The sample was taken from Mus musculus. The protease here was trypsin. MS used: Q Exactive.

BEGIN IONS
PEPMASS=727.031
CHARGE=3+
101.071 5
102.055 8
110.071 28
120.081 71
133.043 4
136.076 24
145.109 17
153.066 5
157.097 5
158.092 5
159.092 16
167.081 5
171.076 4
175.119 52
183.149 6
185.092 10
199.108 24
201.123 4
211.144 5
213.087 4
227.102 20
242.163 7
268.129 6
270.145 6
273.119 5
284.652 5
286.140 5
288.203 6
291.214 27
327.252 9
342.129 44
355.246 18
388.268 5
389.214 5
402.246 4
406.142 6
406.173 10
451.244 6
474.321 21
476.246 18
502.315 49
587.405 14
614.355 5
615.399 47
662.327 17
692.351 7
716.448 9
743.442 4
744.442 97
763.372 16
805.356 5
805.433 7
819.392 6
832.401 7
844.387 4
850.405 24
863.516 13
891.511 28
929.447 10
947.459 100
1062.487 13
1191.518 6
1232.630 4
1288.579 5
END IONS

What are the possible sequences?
{"[iTRAQ4plex]-PLFLEFPEDPSTWSVDR": "99%"}

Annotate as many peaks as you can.
y1 at 175.119; y3 at 389.214; y4 at 476.246; y5 at 662.327; y6 at 763.372; y7 at 850.405; y8 at 947.459; y9 at 1062.487; y10 at 1191.518; y11 at 1288.579; b1 at 242.163; b2 at 355.246; b3 at 502.315; b4 at 615.399; b5 at 744.442; b6 at 891.511; b9 at 1232.630; y1-NH3 at 158.092; y2-NH3 at 273.119; y7-H2O at 832.401; y8-H2O at 929.447; a2 at 327.252; a3 at 474.321; a4 at 587.405; a5 at 716.448; a6 at 863.516; internal-PS-CO at 157.097; internal-PS-H2O at 167.081; internal-PS at 185.092; internal-PE-CO at 199.108; internal-DP at 213.087; internal-PE at 227.102; internal-PST-H2O at 268.129; internal-PST at 286.140; internal-PED at 342.129; imm. E at 102.055; imm. F at 120.081; imm. W at 159.092; intact tag at 145.109

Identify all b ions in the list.
b1, b2, b3, b4, b5, b6 and b9.